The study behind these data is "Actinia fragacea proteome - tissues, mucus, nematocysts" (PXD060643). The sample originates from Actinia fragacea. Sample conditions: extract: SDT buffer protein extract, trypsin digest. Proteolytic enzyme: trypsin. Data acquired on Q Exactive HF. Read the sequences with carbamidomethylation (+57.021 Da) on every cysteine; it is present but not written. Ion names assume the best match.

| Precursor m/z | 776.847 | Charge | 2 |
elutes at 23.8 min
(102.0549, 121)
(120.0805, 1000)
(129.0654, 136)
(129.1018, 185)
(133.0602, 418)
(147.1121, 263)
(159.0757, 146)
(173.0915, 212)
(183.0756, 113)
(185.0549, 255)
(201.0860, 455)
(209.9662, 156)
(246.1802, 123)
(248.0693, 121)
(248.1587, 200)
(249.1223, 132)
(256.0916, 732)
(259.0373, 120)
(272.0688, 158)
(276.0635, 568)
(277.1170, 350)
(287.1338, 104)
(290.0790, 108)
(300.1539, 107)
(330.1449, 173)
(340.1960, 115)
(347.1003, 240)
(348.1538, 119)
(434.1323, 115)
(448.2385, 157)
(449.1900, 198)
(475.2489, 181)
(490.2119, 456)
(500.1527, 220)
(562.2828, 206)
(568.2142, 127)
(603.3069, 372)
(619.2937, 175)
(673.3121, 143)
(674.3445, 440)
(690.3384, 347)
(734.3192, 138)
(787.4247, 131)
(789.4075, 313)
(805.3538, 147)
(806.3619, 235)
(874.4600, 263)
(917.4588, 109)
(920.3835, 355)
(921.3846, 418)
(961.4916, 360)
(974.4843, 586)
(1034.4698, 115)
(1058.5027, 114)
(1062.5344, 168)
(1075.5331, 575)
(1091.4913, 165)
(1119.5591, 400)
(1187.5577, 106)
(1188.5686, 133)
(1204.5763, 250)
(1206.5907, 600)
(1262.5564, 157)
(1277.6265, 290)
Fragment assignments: 147.1121: y1 +K, 246.1802: y2 +V, 475.2489: y4 +ND, 603.3069: y6 +GA, 674.3445: y7 +A, 787.4247: y8 +L, 874.4600: y9 +S, 961.4916: y10 +S, 1062.5344: y11 +T, 1119.5591: y12 +G, 1206.5907: y13 +S, 1277.6265: y14 +A, 276.0635: b2 +DC, 347.1003: b3 +A, 434.1323: b4 +S, 129.1018: y1-18, 248.0693: a2
Rank 1: DCASGTSSLAGANDVK
P(correct): 99%
Modifications: only the fixed ones
Elemental formula: C60H101N19O27S
Calculated mass: 1551.6835 Da
Matched intensity: 30%
Protein match: Sushi, von Willebrand factor type A, EGF and pentraxin domain-containing protein 1-like (LOC116304347, A0A6P8IUS3)
Measured neutral mass: 1551.679 Da
Order taken from the database: D1-C2, G11-A12, N13-D14
Likely also present: ECGNGIDADAVNCR (2+, m/z 775.82): 290.0790: b2, 449.1900: y3, 619.2937: y5, 734.3192: y6, 805.3538: y7, 920.3835: y8